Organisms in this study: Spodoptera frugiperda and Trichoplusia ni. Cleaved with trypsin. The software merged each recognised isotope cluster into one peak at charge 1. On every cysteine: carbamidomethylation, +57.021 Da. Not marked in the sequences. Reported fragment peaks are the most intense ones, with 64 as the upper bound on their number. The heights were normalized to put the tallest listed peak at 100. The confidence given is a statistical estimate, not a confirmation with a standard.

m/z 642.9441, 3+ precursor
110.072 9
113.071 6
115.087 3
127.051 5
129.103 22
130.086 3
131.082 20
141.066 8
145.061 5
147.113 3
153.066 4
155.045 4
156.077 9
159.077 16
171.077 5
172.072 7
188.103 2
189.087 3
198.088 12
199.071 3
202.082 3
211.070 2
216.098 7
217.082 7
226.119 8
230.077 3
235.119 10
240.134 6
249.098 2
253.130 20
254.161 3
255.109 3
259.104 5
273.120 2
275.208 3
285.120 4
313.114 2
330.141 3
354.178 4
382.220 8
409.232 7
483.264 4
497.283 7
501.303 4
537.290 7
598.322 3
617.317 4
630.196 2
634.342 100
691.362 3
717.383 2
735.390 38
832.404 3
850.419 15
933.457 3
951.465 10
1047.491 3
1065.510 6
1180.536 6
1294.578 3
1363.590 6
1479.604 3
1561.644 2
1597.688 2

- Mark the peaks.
  156.077 y1 | 253.130 y2 | 409.232 y3 | 537.290 y4 | 634.342 y5 | 735.390 y6 | 850.419 y7 | 951.465 y8 | 1065.510 y9 | 1180.536 y10 | 1294.578 y11 | 1597.688 y14 | 159.077 b2 | 216.098 b3 | 330.141 b4 | 235.119 y2-H2O | 617.317 y5-NH3 | 717.383 y6-H2O | 832.404 y7-H2O | 933.457 y8-H2O | 1047.491 y9-H2O | 1363.590 y12-H2O | 1479.604 y13-NH3 | 141.066 b2-H2O | 198.088 b3-H2O | 313.114 b4-NH3 | 131.082 a2 | 188.103 a3 | 127.051 int SG-H2O | 145.061 int SG | 172.072 int GN | 189.087 int TD-CO | 199.071 int TD-H2O | 202.082 int SN | 217.082 int TD | 226.119 int PQ | 230.077 int ND | 254.161 int RP | 255.109 int GNT-H2O | 259.104 int SGN | 273.120 int GNT | 382.220 int PQR | 110.072 imm. H

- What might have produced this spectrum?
    ASGNTDSNDNTDTPQRPH, 99%